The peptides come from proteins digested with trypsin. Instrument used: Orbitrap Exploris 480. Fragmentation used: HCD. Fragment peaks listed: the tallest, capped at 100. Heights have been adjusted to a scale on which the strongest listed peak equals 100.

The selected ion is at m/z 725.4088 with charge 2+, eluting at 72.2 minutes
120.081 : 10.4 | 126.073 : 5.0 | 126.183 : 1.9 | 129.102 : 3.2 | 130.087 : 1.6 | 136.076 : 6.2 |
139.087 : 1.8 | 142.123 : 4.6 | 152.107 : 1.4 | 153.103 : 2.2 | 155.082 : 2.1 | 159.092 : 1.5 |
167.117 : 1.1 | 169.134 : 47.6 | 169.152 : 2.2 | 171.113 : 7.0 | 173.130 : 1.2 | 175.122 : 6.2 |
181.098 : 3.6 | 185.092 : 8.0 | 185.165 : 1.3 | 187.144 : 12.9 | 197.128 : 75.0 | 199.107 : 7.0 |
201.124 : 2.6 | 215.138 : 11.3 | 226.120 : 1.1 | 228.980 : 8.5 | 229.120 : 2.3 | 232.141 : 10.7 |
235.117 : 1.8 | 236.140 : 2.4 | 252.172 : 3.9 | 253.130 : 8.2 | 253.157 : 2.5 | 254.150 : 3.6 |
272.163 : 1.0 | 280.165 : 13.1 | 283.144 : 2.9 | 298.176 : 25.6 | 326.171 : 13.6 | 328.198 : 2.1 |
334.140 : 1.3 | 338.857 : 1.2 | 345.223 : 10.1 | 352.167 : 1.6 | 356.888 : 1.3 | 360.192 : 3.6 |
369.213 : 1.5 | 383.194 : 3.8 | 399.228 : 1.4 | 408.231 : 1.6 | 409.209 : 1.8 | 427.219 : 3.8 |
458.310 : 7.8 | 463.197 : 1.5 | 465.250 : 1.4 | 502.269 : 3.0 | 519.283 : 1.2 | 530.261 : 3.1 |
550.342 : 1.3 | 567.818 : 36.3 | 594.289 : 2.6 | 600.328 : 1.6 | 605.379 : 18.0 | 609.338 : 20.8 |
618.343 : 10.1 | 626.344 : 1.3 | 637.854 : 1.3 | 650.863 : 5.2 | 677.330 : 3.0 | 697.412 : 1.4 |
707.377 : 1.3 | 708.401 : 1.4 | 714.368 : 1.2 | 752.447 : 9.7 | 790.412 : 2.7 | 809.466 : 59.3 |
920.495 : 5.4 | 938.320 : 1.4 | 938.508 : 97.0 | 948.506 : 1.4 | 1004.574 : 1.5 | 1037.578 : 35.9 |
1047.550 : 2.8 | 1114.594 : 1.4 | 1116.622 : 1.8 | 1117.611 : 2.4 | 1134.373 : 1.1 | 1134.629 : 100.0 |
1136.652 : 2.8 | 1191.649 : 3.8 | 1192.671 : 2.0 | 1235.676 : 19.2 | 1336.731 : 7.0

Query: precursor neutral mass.
The value is 1448.803 Da, the product of (m/z − 1.00728) and 2.

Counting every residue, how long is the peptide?
It has 13 residues.

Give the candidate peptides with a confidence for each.
1. ITTPVEGFFIIGR - near certain, 99%

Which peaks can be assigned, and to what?
imm F: 120.081
internal IG: 171.113
y1: 175.122
internal TP-H2O: 181.098
a2: 187.144
b2-H2O: 197.128
internal TP: 199.107
internal VE-CO: 201.124
b2: 215.138
internal VE: 229.120
y2: 232.141
b3-H2O: 298.176
internal PVE: 326.171
y3-NH3: 328.198
internal EGF: 334.140
y3: 345.223
internal GFF: 352.167
internal PVEG: 383.194
internal FFI: 408.231
internal TPVE: 427.219
y4: 458.310
internal GFFI: 465.250
internal PVEGF: 530.261
y10++: 567.818
y5: 605.379
y11-H2O++: 609.338
y11++: 618.343
internal PVEGFF: 677.330
y6: 752.447
y7: 809.466
y8-H2O: 920.495
y8: 938.508
y9: 1037.578
y10-H2O: 1116.622
y10-NH3: 1117.611
y10: 1134.629
y11: 1235.676
y12: 1336.731

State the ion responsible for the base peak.
m/z 1134.629 represents y10, namely the last 10 residues (PVEGFFIIGR), charge 1+.

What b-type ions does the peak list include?
b2.

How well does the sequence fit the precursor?
The theoretical value, m/z 725.4087, yields a relative error of +0.2 ppm.